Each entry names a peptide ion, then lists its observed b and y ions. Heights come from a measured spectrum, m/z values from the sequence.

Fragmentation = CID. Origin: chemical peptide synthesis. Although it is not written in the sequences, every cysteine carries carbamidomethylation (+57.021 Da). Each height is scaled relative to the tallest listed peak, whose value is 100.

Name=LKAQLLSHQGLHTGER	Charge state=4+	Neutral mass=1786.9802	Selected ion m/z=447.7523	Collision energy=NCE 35
   Peak m/z  norm. int.         ion
    558.973         100      y15+++
    561.276          88       y10++
    674.360          74       y12++
    617.818          47       y11++
    517.760          40        y9++
    462.231          31          y4
    242.186          26          b2
    554.366          22          b5
    200.435          20       y5+++
    538.630          19      b15+++
    538.814          19       b10++
    374.520          18      y10+++
    313.223          17          b3
    361.183          14          y3
    412.214          14      y11+++
    345.509          13       y9+++
    595.356          10       b11++
    663.886          10       b12++
    492.595           9      y13+++
    599.290           9          y5
    385.201           9        y7++
    476.609           8      b13+++
    300.148           7        y5++
    441.282           6          b4
    667.450           6          b6
    769.395           6          y7
    175.119           6          y1
    377.745           4        b7++
    334.229           4        b6++
    754.482           3          b7
    773.908           3       y14++
    897.454           3          y8
    356.690           3        y6++
    449.909           3      y12+++
    495.616           3      b14+++
    277.687           3        b5++
    231.619           3        y4++
    738.389           2       y13++
    397.240           2      b11+++
    304.162           2          y2
    712.374           2          y6
    340.538           1       b9+++
    359.545           1      b10+++
    157.115           1        b3++
    742.920           1       b14++
    181.095           1        y3++
    221.145           1        b4++
    891.541           1          b8
    257.137           1       y7+++
    807.442           1       b15++
    238.129           1       y6+++
    714.410           1       b13++
   1121.545           1         y10
   1189.705           1         b11
   1076.621           1         b10
    837.955           1       y15++
   1034.513           1          y9
   1234.629           1         y11
   1019.600           1          b9
    442.926           1      b12+++

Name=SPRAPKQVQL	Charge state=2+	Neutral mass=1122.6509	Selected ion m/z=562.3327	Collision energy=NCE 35
   Peak m/z  norm. int.         ion
    496.785         100        b9++
    864.505          78          b8
    765.437          45          b7
    637.378          35          b6
    432.756          28        b8++
    412.230          26          b4
    260.160          18          y2
    383.222          18        b7++
    341.193          15          b3
    487.287          14          y4
    712.435          13          y6
    359.229          10          y3
    518.817           9        y9++
    470.290           8        y8++
    783.472           8          y7
    509.283           7          b5
    319.193           3        b6++
    615.382           2          y5
    255.145           1        b5++
    992.564           1          b9
    185.092           1          b2
    939.573           1          y8
    392.240           1        y7++

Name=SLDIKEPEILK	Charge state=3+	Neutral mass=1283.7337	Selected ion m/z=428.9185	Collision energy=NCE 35
   Peak m/z  norm. int.         ion
    542.816         100        y9++
    485.303          23        y8++
    201.123          13          b2
    316.150           9          b3
    599.358           8       y10++
    599.376           8          y5
    513.279           8        b9++
    300.192           6        y5++
    373.281           3          y3
    728.419           2          y6
    343.690           2        b6++
    260.197           2          y2
    557.329           1          b5
    569.821           1       b10++
    686.372           1          b6
    147.113           1          y1
    456.737           1        b8++
    502.324           1          y4
    364.713           1        y6++
    187.144           1        y3++
    279.168           1        b5++
    428.761           1        y7++
    429.234           1          b4
    856.514           1          y7
   1025.551           1          b9
    912.467           1          b8
    251.665           1        y4++
    783.425           1          b7

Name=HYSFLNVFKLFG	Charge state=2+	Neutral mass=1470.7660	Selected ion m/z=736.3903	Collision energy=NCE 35
   Peak m/z  norm. int.         ion
    698.874         100       b11++
    625.340          36       b10++
   1008.494          28          b8
    861.425          24          b7
    611.355          19          y5
   1171.651          17         y10
   1136.589          16          b9
    648.314          15          b5
    301.130          10          b2
    710.424           8          y6
    568.798           7        b9++
    464.287           6          y4
    762.357           6          b6
   1084.619           6          y9
    824.466           5          y7
    937.551           5          y8
   1334.714           4         y11
    586.329           4       y10++
    535.230           3          b4
   1249.673           3         b10
    336.192           3          y3
    388.162           2          b3
    469.279           2        y8++
    431.216           2        b7++
    223.108           1          y2

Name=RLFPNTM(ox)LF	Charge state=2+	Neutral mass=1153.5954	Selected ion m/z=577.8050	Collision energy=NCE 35
   Peak m/z  norm. int.         ion
    495.266         100        b8++
    417.261          79          b3
    738.349          65          y6
    876.440          49          b7
    989.524          24          b8
    279.170          24          y2
    438.723          19        b7++
    729.404           8          b6
    885.417           8          y7
    628.357           5          b5
    426.206           5          y3
    270.192           5          b2
    527.253           4          y4
    166.086           4          y1
    365.206           3        b6++
    514.314           2          b4
    641.296           1          y5
    998.502           1          y8

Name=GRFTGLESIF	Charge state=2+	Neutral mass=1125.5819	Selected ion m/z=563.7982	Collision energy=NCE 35
   Peak m/z  norm. int.         ion
    481.259         100        b9++
    961.510          23          b9
    848.426          11          b8
    761.394           9          b7
    424.717           7        b8++
    632.352           6          b6
    495.245           5          y4
    166.086           4          y1
    279.170           3          y2
    366.202           3          y3
    462.246           1          b4
    381.201           1        b7++
    665.350           1          y6
    519.267           1          b5
    913.467           1          y8
    608.329           1          y5
    766.398           1          y7
    361.198           1          b3
    214.130           1          b2
    316.679           1        b6++
    260.137           1        b5++

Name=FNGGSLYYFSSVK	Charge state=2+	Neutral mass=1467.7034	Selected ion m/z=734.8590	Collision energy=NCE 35
   Peak m/z  norm. int.         ion
    893.440         100          y7
   1207.599          75         y11
   1006.524          39          y8
    567.314          30          y5
   1093.556          23          y9
    420.245          20          y4
   1150.578          17         y10
    262.119          16          b2
    333.213           9          y3
    661.325           7       y12++
    576.278           7          b6
   1049.473           6          b9
    730.377           6          y6
   1322.605           5         b12
    319.140           5          b3
    604.303           4       y11++
   1321.642           4         y12
    376.162           4          b4
    902.404           4          b8
   1136.505           4         b10
    246.181           3          y2
    463.194           3          b5
    447.224           1        y7++
   1223.537           1         b11

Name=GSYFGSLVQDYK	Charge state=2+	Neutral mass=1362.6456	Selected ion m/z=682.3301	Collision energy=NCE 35
   Peak m/z  norm. int.         ion
    909.468         100          y8
    652.330          50          y5
    553.262          47          y4
    610.303          41       y10++
   1056.536          40          y9
    852.446          28          y7
    425.203          23          y3
    765.414          22          y6
    811.398          21          b8
    310.176          15          y2
    712.330          14          b7
    939.457          14          b9
    455.193          13          b4
    455.237          13        y8++
   1054.484          13         b10
   1217.547          13         b11
    308.124          10          b3
    528.772           8        y9++
    512.214           6          b5
    599.246           5          b6
   1219.599           2         y10
    383.211           1        y6++
   1306.631           1         y11

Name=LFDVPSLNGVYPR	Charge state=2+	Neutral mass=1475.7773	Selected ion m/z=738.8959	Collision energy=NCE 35
   Peak m/z  norm. int.         ion
   1002.537         100          y9
    376.187          29          b3
    475.255          20          b4
    501.772          15        y9++
    435.235          11          y3
    705.368           9          y6
   1216.632           8         y11
   1042.557           7         b10
    551.306           6       y10++
    261.160           5          b2
    591.325           5          y5
   1205.620           4         b11
    772.424           4          b7
    905.484           4          y8
   1101.605           3         y10
    272.172           3          y2
    818.452           3          y7
    886.467           2          b8
    572.308           2          b5
    608.820           1       y11++
    659.340           1          b6
    682.354           1       y12++
    943.488           1          b9
    534.303           1          y4
   1302.673           1         b12
    453.246           1        y8++
    409.730           1        y7++
   1363.700           1         y12
    353.188           1        y6++

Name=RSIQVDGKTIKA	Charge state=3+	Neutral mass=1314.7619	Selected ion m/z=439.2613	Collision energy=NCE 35
   Peak m/z  norm. int.         ion
    309.203         100        y6++
    485.283          82          b4
    416.250          54        y8++
    699.378          50          b6
    584.352          38          b5
    613.864          36       b11++
    357.224          35          b3
    549.817          34       b10++
    432.282          30          y4
    732.425          25          y7
    366.716          24        y7++
    617.398          21          y6
    480.280          18        y9++
    243.145          12        b4++
    218.150          11          y2
    560.377          10          y5
    580.338           9       y11++
    350.193           7        b6++
    331.234           6          y3
    493.275           6        b9++
    378.704           5        b7++
    756.400           5          b7
    244.140           5          b2
    280.692           4        y5++
    831.493           3          y8
    884.495           2          b8
    442.751           2        b8++
    166.121           1        y3++
   1098.627           1         b10
    179.116           1        b3++

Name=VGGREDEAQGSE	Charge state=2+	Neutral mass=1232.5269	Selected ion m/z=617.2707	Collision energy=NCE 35
   Peak m/z  norm. int.         ion
    942.428         100          b9
    543.744          66       b11++
    814.369          53          b8
    743.332          32          b7
    491.210          26          y5
    999.449          24         b10
    420.173          21          y4
    292.114          21          y3
    471.717          20        b9++
    500.228          14       b10++
    235.092          11          y2
   1086.481           7         b11
    499.262           5          b5
    567.737           5       y11++
    370.220           3          b4
    539.226           3       y10++
    407.688           2        b8++
    735.279           2          y7
   1077.444           2         y10
   1134.466           1         y11
    864.322           1          y8
   1020.423           1          y9
    214.119           1          b3
    372.170           1        b7++
    614.289           1          b6
    307.648           1        b6++
    510.715           1        y9++